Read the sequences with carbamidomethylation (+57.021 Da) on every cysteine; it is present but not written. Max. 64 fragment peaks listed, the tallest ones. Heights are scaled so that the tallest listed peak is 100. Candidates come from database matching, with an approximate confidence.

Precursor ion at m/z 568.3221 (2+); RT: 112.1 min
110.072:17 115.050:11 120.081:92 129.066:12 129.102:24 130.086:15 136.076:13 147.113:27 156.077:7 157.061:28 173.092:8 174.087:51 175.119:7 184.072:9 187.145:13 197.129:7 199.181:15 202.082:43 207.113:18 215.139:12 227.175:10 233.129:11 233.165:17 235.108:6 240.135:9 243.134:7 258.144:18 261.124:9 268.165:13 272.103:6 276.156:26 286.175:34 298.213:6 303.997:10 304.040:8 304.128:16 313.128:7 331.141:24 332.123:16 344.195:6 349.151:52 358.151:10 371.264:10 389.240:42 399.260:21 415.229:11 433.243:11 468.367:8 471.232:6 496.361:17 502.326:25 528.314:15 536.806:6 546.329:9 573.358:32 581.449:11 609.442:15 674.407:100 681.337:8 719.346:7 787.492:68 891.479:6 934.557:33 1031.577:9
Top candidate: NSFITALLEK
Probability: 0.99
Other contenders: n/a
Modifications: none
Formula: C52H86N12O16
Cleavages seen: 8 of 9
Measured neutral mass: 1134.630 Da
Residues the ladder does not order: N1-S2
Annotation: immonium F 120.08; y1-18 129.10; y1-17 130.09; y1 147.11; TA internal 173.09; a2 174.09; b2-18 184.07; IT-28 internal 187.15; IT-18 internal 197.13; LL-28 internal 199.18; b2 202.08; SF-28 internal 207.11; IT internal 215.14; LL internal 227.18; SF internal 235.11; LE internal 243.13; y2-18 258.14; ITA-18 internal 268.17; y2 276.16; ITA internal 286.18; ALL internal 298.21; b3-18 331.14; b3-17 332.12; b3 349.15; y3 389.24; ITAL internal 399.26; FITA internal 433.24; y4 502.33; y5 573.36; y6 674.41; y7 787.49; y8 934.56

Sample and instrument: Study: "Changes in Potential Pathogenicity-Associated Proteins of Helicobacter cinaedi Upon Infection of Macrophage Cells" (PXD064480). Sample: Helicobacter cinaedi CCUG 18818 = ATCC BAA-847. Sample details: strain: ATCC BAA-847. Protein digestion was performed with trypsin. Data were collected on Q Exactive HF.